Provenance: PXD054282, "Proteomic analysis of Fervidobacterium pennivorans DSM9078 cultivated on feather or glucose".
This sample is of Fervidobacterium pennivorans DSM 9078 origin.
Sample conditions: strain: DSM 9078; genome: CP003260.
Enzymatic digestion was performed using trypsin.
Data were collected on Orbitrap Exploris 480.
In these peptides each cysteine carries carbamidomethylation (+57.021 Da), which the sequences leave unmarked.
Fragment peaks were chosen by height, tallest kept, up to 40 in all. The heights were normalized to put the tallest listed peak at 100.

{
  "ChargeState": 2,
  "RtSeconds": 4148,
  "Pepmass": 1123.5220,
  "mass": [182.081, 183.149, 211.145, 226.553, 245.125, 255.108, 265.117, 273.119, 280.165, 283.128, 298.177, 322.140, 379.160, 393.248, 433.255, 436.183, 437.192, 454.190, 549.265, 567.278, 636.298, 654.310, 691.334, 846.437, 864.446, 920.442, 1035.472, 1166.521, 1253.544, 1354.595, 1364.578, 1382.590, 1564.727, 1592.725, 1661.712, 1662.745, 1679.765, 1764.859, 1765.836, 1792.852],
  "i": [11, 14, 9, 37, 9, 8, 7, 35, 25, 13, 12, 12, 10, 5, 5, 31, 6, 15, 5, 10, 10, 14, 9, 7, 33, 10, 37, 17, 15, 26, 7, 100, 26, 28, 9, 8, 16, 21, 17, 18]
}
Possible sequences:
1) IYREETQDMSEPISIGGGTY (99%)
PTMs: none
Formula: C96H148N24O36S
Calculated monoisotopic mass: 2245.0209 Da
Bonds covered: 12 of 19
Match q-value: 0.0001
From protein: Dipeptidase, putative (Ferpe_1227, H9UCS2)
Position in protein: 394-413
Species: Fervidobacterium pennivorans
Cleavage: one end was not made by the enzyme
Residues the ladder does not order: I1-R3, T6-Q7, P12-I13
Fragment matches: 182.081 = y1 | 183.149 = int. PI-CO | 211.145 = int. PI | 265.117 = y2-H2O | 273.119 = int. GGGT | 280.165 = int. PIS-H2O | 283.128 = y2 | 298.177 = int. PIS | 322.140 = y3-H2O | 379.160 = y4-H2O | 433.255 = b3 | 436.183 = y5-H2O | 454.190 = y5 | 549.265 = y6-H2O | 567.278 = y6 | 636.298 = y7-H2O | 654.310 = y7 | 691.334 = b5 | 846.437 = y9-H2O | 864.446 = y9 | 920.442 = b7 | 1035.472 = b8 | 1166.521 = b9 | 1253.544 = b10 | 1354.595 = a11 | 1364.578 = b11-H2O | 1382.590 = b11 | 1564.727 = a13 | 1592.725 = b13 | 1662.745 = b14-NH3 | 1679.765 = b14 | 1792.852 = b15